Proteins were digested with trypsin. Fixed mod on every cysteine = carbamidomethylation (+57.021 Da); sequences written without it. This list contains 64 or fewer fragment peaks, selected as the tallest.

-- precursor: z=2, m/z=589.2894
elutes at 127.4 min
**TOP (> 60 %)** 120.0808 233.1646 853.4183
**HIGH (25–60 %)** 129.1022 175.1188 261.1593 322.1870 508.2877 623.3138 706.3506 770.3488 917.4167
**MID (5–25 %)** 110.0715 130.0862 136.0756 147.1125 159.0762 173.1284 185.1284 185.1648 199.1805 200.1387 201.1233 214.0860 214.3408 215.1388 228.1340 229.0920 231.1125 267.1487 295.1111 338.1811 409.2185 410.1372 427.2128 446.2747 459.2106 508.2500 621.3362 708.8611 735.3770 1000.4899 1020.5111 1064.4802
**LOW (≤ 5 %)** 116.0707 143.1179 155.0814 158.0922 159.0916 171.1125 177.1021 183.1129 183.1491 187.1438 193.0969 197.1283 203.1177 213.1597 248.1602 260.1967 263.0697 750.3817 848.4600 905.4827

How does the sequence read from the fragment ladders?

Converting the precursor at m/z 589.2894 (2+) to neutral mass gives 1176.564 Da.

In the y series, reading runs from the C-terminus and begins at water plus a proton (19.018):
y1 175.1188: +156.1010 = R
y2 338.1811: +163.0623 = Y
y3 409.2185: +71.0374 = A
y4 508.2877: +99.0692 = V
y5 623.3138: +115.0261 = D
y6 770.3488: +147.0350 = M(+15.99)
y7 917.4167: +147.0679 = F
y8 1064.4802: +147.0635 = F
From: last y ion; to: whole peptide (MH+); difference: 113.09 = L/I

Assigned peptide LFFM[Oxidation]DVAYR, theoretical mass 1176.564 Da. The steps do not tell L from I, so the letters chosen there are not shown by the ladders.

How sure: 99%
Marked peaks:
120.0808,imm(F)
136.0756,imm(Y)
143.1179,int. VA-CO
158.0922,y1-NH3
171.1125,int. VA
175.1188,y1
233.1646,a2
261.1593,b2
263.0697,int. M[Oxidation]D
295.1111,int. FM[Oxidation]
338.1811,y2
409.2185,y3
410.1372,int. FM[Oxidation]D
427.2128,y7-CH4SO²⁺
459.2106,y7²⁺
508.2877,y4
623.3138,y5
706.3506,y6-CH4SO
770.3488,y6
853.4183,y7-CH4SO
917.4167,y7
1000.4899,y8-CH4SO
1064.4802,y8